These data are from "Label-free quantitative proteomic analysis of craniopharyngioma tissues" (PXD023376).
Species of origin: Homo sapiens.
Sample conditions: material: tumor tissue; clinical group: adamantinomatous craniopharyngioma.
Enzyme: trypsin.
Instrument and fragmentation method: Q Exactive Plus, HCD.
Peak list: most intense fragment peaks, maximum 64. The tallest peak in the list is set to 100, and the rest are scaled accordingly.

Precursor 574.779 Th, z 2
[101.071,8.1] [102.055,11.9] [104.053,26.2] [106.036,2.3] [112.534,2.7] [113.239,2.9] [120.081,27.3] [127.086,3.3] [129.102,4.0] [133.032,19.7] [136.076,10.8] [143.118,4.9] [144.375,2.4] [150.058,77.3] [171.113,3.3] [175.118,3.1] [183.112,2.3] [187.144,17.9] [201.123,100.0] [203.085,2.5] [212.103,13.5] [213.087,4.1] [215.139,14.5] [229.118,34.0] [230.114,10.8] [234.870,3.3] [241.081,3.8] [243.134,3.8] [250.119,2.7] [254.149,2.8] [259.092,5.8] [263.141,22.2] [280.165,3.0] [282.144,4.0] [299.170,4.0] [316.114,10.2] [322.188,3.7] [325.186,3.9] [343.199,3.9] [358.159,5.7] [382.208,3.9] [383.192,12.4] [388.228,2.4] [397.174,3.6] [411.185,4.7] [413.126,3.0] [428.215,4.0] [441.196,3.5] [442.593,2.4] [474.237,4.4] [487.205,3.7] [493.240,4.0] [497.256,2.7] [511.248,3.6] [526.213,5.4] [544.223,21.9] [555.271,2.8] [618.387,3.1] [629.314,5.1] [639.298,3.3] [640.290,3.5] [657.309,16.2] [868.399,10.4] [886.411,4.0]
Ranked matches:
- DLEEGIQTLM, probability 99%
Modified residues: none
Calculated mass: 1147.5431 Da
Matched intensity: 74%
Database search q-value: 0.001
Cleavage: one end was not made by the enzyme
Labelled peaks:
[101.071,8.1][Imm-Q] [102.055,11.9][Imm-E] [104.053,26.2][Imm-M] [106.036,2.3][?] [112.534,2.7][?] [113.239,2.9][?] [120.081,27.3][?] [127.086,3.3][?] [129.102,4.0][?] [133.032,19.7][?] [136.076,10.8][?] [143.118,4.9][internal-GI-CO] [144.375,2.4][?] [150.058,77.3][y1] [171.113,3.3][internal-GI] [175.118,3.1][?] [183.112,2.3][?] [187.144,17.9][internal-TL-CO] [201.123,100.0][a2] [203.085,2.5][?] [212.103,13.5][internal-QT-H2O] [213.087,4.1][?] [215.139,14.5][internal-TL] [229.118,34.0][b2] [230.114,10.8][internal-QT] [234.870,3.3][?] [241.081,3.8][internal-EE-H2O] [243.134,3.8][internal-LE] [250.119,2.7][?] [254.149,2.8][?] [259.092,5.8][internal-EE] [263.141,22.2][y2] [280.165,3.0][?] [282.144,4.0][?] [299.170,4.0][internal-GIQ] [316.114,10.2][internal-EEG] [322.188,3.7][?] [325.186,3.9][internal-IQT-H2O] [343.199,3.9][internal-IQT] [358.159,5.7][b3] [382.208,3.9][?] [383.192,12.4][?] [388.228,2.4][?] [397.174,3.6][?] [411.185,4.7][?] [413.126,3.0][?] [428.215,4.0][internal-EGIQ] [441.196,3.5][?] [442.593,2.4][?] [474.237,4.4][y4-H2O] [487.205,3.7][b4] [493.240,4.0][?] [497.256,2.7][?] [511.248,3.6][?] [526.213,5.4][b5-H2O] [544.223,21.9][b5] [555.271,2.8][?] [618.387,3.1][?] [629.314,5.1][a6] [639.298,3.3][b6-H2O] [640.290,3.5][?] [657.309,16.2][b6] [868.399,10.4][b8-H2O] [886.411,4.0][b8]